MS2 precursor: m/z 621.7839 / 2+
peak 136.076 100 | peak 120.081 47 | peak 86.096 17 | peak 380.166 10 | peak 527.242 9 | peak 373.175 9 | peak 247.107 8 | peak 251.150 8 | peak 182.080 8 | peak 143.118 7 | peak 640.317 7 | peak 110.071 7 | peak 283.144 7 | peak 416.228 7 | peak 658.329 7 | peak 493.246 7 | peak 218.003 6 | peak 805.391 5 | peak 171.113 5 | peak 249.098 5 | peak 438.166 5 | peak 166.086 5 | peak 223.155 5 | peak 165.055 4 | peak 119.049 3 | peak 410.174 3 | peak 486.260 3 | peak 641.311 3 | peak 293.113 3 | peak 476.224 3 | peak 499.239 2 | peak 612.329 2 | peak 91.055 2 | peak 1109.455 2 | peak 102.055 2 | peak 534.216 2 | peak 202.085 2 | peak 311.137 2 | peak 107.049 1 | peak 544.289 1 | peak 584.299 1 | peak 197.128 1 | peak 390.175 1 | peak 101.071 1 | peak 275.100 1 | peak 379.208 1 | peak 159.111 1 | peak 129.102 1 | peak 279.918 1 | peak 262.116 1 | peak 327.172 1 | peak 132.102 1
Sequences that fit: {"[-17.0265]-QYYFNQHIF": "near certain"}
Elemental formula: C62H75N13O15 | Monoisotopic mass: 1241.5506 Da | Explained intensity: 72% | Bond coverage: 6 of 8 | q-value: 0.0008 | Source protein: Unconventional myosin-IXb (MYO9B, Q13459) | Position in protein: 545-553 | Observed mass: 1241.553 Da | Residues whose order the peaks leave open: Q1-Y2, H7-I8
Assignments: 166.09 -> y1 | 416.23 -> y3 | 544.29 -> y4 | 658.33 -> y5 | 805.39 -> y6 | 275.10 -> b2 | 438.17 -> b3 | 641.31 -> y5-NH3 | 476.22 -> y7-NH3^2 | 247.11 -> a2 | 410.17 -> a3 | 223.16 -> internal HI-CO | 251.15 -> internal HI | 262.12 -> internal FN | 283.14 -> internal YF-CO | 311.14 -> internal YF | 379.21 -> internal QHI | 380.17 -> internal NQH | 390.18 -> internal FNQ | 86.10 -> immonium L/I | 101.07 -> immonium Q | 110.07 -> immonium H | 120.08 -> immonium F | 136.08 -> immonium Y

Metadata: The sample comes from Homo sapiens. Sample details: extract: MHC class I immunoprecipitated peptides. No protease step here; the peptides were measured undigested. Measurements were performed with orbitrap as the instrument.